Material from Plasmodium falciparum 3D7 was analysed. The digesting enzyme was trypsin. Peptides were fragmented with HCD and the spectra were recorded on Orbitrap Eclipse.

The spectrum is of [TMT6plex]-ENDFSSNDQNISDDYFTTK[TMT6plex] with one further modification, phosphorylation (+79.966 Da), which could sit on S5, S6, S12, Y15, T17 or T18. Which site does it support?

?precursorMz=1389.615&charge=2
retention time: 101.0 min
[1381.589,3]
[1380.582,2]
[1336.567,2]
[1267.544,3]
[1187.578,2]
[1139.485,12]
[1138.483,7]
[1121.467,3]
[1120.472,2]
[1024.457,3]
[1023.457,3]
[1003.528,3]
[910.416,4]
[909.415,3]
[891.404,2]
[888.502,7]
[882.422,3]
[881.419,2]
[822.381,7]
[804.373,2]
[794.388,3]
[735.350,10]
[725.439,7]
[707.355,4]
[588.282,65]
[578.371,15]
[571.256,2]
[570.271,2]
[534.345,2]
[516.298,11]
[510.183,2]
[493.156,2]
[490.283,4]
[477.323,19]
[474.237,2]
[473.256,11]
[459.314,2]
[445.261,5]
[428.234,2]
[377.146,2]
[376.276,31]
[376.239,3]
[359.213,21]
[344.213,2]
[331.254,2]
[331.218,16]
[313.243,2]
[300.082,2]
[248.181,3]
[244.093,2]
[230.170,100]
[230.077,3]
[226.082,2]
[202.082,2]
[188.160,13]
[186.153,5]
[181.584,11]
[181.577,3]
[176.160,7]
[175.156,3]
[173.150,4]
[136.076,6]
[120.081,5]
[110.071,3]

Modification at S12 explains y5 at 888.502 and y6 at 1003.528; modification at Y15 does not. y3 at 578.371, y4 at 725.439 and y5 at 888.502 can be matched with the modification on S12, but not with it on T17. b6 at 909.415, b7 at 1023.457 and b8 at 1138.483: consistent with S12, not with S6. Modified at S12: [TMT6plex]-ENDFSSNDQNIS[Phospho]DDYFTTK[TMT6plex].

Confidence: 99%
Fragment assignments:
230.170	whole tag
588.282	b3
376.276	y1
359.213	b1
477.323	y2
331.218	a1
578.371	y3
473.256	b2
735.350	b4
1138.483	b8
888.502	y5
725.439	y4
822.381	b5
136.076	imm(Y)
445.261	a2
120.081	imm(F)
707.355	a4
910.416	b6 13C
1121.467	b8-NH3
1003.528	y6
909.415	b6
794.388	a5
230.077	int(ND)
1024.457	b7 13C
1267.544	y8-H2O
1023.457	b7
891.404	b6-H2O
571.256	b3-NH3
377.146	int(NDF)
881.419	a6
202.082	int(SN)
804.373	b5-H2O
1187.578	y8-H3PO4
1120.472	b8-H2O
244.093	int(DQ)
570.271	b3-H2O
1380.582	b10
459.314	y2-H2O